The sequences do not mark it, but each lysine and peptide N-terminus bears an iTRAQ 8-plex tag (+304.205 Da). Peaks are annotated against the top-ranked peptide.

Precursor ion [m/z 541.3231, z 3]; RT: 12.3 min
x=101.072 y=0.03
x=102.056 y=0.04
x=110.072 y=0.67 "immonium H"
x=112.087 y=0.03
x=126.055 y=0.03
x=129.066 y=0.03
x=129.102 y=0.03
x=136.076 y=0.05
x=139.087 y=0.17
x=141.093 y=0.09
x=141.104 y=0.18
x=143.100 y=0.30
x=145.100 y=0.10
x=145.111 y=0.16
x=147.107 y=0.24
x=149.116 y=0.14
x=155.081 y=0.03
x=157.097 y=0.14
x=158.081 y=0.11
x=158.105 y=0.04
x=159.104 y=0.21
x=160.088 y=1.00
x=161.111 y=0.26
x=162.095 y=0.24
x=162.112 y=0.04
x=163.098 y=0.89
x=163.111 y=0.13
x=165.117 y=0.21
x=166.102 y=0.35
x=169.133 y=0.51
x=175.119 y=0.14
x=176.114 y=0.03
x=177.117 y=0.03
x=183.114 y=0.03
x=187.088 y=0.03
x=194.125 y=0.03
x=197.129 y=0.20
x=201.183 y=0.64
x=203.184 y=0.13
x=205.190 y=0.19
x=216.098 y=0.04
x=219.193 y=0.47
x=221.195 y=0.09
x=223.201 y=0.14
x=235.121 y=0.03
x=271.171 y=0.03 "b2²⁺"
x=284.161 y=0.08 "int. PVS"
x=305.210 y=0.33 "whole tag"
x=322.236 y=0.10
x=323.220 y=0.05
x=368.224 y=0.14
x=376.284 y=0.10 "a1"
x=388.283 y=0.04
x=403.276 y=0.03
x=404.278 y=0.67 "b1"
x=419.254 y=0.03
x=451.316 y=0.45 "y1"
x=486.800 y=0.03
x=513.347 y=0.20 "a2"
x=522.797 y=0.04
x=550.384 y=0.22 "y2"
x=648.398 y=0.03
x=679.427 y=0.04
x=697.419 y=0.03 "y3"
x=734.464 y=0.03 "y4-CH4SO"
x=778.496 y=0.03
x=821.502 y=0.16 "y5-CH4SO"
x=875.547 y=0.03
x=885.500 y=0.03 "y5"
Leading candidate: VHPVSTM(ox)VK
Confidence: secure
Modifications: oxidation on M7
Molecular formula: C58[13C]14H124N18[15N]2O19S
Precursor mass error: -0.5 ppm
Matched intensity: 26%

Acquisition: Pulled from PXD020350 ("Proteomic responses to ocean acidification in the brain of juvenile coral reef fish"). This one is from Acanthochromis polyacanthus. The study examines how elevated CO2 (short-term, long-term developmental and inter-generational exposure) affects the brain proteome of 5-week-old juvenile spiny damselfish whose parents were either behaviourally sensitive or tolerant to elevated CO2. Pools of three brains per treatment and parental phenotype were labelled with iTRAQ 8-plex, giving two experiments (two family lines) each mixing four CO2 treatments for two parental phenotypes. Recorded for this sample: material: whole brain; time: juvenile, 5 weeks old; extract: protein, tryptic peptides, SCX fractionated; mixed channels: control and elevated CO2 (short-term, long-term, inter-generational) for sensitive and tolerant parental phenotypes. Digestion enzyme: trypsin. Acquisition was done on Q Exactive HF.